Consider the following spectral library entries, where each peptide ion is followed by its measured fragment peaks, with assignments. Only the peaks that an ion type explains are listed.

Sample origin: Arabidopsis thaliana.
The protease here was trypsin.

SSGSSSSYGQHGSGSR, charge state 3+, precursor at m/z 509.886
147.077 69 a(2)
157.061 37 b(2)-18
175.071 61 b(2)
175.119 27 y(1)
214.082 33 b(3)-18
388.192 26 y(4)-18
393.186 15 y(8)^2
463.226 63 y(5)
474.715 13 y(9)^2
518.234 74 y(10)^2
561.749 68 y(11)^2
596.262 13 y(12)-18^2
600.287 78 y(6)
605.265 80 y(12)^2
648.778 41 y(13)^2
677.291 100 y(14)^2
785.357 75 y(8)
948.431 18 y(9)
Reliability: 99%

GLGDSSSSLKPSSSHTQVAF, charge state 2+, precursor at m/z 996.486
143.117 5 a(2)
230.113 5 TQ internal
691.289 6 b(8)
714.338 10 b(15)^2
755.857 10 b(16)-18^2
764.863 22 b(16)^2
773.375 15 y(15)-17^2
776.373 5 a(9)
786.362 13 b(9)-18
804.371 8 b(9)
819.884 44 b(17)-18^2
828.892 85 b(17)^2
869.422 19 b(18)-18^2
878.424 100 b(18)^2
904.941 15 b(19)-18^2
913.943 93 b(19)^2
987.974 30 precursor-17^2
1042.495 9 y(10)-18
1188.598 17 y(11)
1290.624 5 b(14)
1388.694 12 y(13)
1427.669 20 b(15)
1475.740 10 y(14)
1562.770 6 y(15)
Reliability: 99%

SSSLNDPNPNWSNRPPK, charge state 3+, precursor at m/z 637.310
147.076 10 a(2)
157.060 7 b(2)-18
173.128 15 SL-28 internal
175.071 8 b(2)
184.107 3 PN-28 internal
201.123 5 SL internal
212.102 15 PN internal
230.077 3 ND internal
244.092 17 b(3)-18
262.103 4 b(3)
341.217 7 y(3)
357.175 3 b(4)-18
539.773 5 y(9)-17^2
548.287 41 y(9)^2
605.310 8 y(10)^2
645.322 16 y(11)-17^2
653.834 100 y(11)^2
698.392 18 y(6)
702.836 4 y(12)-17^2
711.346 15 y(12)^2
759.857 10 y(13)-17^2
768.369 45 y(13)^2
816.392 4 y(14)-17^2
824.910 16 y(14)^2
859.914 4 y(15)-17^2
868.426 27 y(15)^2
884.473 13 y(7)
998.516 4 y(8)
1078.533 6 y(9)-17
1095.569 39 y(9)
1209.606 4 y(10)
1306.665 9 y(11)
Reliability: 99%

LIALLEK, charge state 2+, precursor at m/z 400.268
147.112 12 y(1)
157.134 7 IA-28 internal
185.129 19 IA internal
199.180 71 a(2)
215.140 3 LE-28 internal
227.176 17 b(2)
243.135 6 LE internal
258.145 16 y(2)-18
276.155 22 y(2)
298.213 18 b(3)
389.239 26 y(3)
427.255 8 ALLE internal
502.325 15 y(4)
573.361 100 y(5)
686.445 23 y(6)
Reliability: 98%

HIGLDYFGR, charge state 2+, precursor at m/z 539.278
175.118 4 y(1)
205.098 2 FG internal
223.155 51 a(2)
251.149 23 b(2)
290.161 2 b(3)-18
536.279 2 b(5)
542.272 21 y(4)
657.305 2 y(5)
770.377 4 y(6)
827.402 100 y(7)
940.486 41 y(8)
Reliability: 99%

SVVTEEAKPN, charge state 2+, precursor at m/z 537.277
159.112 100 a(2)
173.127 13 VT-28 internal
183.111 12 VT-18 internal
187.107 74 b(2)
201.123 17 VT internal
203.100 11 TE-28 internal
230.112 35 y(2)
231.095 18 TE internal
286.175 19 b(3)
330.128 7 EEA internal
358.207 23 y(3)
360.140 19 TEE internal
387.223 7 b(4)
394.693 9 y(7)^2
429.245 16 y(4)
431.175 32 TEEA internal
444.221 9 y(8)^2
458.221 7 EEAK internal
558.286 34 y(5)
669.313 9 y(6)-18
687.327 43 y(6)
771.353 7 y(7)-17
788.375 72 y(7)
887.446 43 y(8)
Reliability: 99%